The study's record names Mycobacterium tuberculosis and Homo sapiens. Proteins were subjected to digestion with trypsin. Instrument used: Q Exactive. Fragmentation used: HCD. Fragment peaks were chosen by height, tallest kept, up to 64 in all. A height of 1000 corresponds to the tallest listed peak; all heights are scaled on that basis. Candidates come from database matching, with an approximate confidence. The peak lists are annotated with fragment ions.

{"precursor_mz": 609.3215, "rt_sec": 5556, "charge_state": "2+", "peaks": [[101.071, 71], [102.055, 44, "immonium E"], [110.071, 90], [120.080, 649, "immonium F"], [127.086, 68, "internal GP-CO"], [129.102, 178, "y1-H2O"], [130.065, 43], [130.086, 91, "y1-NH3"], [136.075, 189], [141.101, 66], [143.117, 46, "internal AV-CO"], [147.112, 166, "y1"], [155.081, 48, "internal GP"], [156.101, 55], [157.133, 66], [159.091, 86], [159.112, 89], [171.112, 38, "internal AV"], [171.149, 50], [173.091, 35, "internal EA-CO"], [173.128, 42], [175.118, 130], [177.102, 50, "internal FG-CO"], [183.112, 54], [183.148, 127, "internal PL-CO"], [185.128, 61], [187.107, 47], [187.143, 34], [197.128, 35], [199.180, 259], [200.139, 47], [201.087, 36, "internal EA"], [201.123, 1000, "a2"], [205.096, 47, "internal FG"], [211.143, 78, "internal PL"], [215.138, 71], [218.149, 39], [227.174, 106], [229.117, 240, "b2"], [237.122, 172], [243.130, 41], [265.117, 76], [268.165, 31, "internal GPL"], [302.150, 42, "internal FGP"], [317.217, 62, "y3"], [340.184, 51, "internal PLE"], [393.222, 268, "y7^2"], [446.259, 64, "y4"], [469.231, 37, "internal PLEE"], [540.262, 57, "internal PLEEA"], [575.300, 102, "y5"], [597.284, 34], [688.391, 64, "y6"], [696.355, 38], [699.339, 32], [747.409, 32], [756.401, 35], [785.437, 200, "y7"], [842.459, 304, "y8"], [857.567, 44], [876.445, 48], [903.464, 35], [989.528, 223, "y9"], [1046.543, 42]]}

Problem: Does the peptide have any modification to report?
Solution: No, nothing to report.

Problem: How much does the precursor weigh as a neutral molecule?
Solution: Taking the proton mass 1.00728 off the m/z and then multiplying by 2 gives 1216.628 Da.

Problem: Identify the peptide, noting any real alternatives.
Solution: DIFGPLEEAVK, probability 0.98